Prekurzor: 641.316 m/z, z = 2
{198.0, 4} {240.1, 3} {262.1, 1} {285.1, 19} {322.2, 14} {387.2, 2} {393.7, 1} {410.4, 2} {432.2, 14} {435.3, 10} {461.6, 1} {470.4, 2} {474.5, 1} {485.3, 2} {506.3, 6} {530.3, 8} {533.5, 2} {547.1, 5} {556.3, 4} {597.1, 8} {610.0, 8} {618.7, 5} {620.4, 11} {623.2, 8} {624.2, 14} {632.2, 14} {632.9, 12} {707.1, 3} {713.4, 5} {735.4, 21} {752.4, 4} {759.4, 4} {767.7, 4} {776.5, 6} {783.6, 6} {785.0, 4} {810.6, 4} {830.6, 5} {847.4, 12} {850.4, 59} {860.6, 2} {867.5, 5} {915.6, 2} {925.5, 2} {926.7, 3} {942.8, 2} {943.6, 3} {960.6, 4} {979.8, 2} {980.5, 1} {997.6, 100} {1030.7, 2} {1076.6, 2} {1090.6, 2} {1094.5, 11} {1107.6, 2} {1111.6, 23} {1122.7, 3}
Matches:
1. [Carbamidomethyl]-INFDDNALFR	65%
Observed mass: 1280.617 Da
Ions assigned:
322.2  y2+ +FR
435.3  y3+ +L
506.3  y4+ +A
620.4  y5+ +N
735.4  y6+ +D
850.4  y7+ +D
997.6  y8+ +F
1111.6  y9+ +N
556.3  y9++
285.1  b2+ +[Carbamidomethyl]-IN
432.2  b3+ +F
776.5  b6+ +DDN
847.4  b7+ +A
960.6  b8+ +L
1107.6  b9+ +F
1094.5  y9-NH3+
530.3  b4-NH3+
759.4  b6-NH3+
943.6  b8-NH3+
632.2  precursor-H2O++

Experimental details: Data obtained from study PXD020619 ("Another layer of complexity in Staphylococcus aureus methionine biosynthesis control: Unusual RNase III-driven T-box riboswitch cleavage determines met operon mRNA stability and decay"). The sample comes from Staphylococcus aureus subsp. aureus str. Newman. The sample: strain: Newman; material: cells; medium: chemically defined medium without methionine; treatment: methionine addition after methionine deprivation; dose: 10 mM methionine. Enzyme used for proteolysis: trypsin. Fragment tolerance: 0.5 m/z.